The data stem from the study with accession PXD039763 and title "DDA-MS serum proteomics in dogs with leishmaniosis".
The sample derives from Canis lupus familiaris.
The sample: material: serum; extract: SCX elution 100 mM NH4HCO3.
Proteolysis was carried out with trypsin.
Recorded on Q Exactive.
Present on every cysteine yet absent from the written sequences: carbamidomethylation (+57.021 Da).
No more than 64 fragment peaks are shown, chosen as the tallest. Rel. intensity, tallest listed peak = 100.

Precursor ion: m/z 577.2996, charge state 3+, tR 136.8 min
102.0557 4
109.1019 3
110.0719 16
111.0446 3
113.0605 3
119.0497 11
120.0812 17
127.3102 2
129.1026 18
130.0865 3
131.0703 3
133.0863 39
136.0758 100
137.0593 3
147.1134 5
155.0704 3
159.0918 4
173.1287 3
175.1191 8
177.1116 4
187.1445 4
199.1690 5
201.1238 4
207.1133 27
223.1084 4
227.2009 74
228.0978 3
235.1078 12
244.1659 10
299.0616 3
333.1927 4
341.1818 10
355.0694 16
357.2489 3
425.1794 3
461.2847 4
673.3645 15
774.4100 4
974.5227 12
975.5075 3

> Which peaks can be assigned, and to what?
129.1026 y1-H2O | 130.0865 y1-NH3 | 136.0758 Y immonium | 147.1134 y1 | 159.0918 W immonium | 173.1287 internal-LS-CO | 201.1238 internal-LS | 207.1133 a2 | 235.1078 b2 | 333.1927 y2 | 341.1818 internal-PDK | 461.2847 y3 | 673.3645 y5 | 774.4100 y6 | 974.5227 y8

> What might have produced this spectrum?
YAASSYLSLTPDKWK
Match confidence: 99%

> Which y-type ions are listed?
y1, y2, y3, y5, y6 and y8.

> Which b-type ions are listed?
b2.

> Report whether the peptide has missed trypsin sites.
The enzyme failed to cut after K13, giving a count of 1.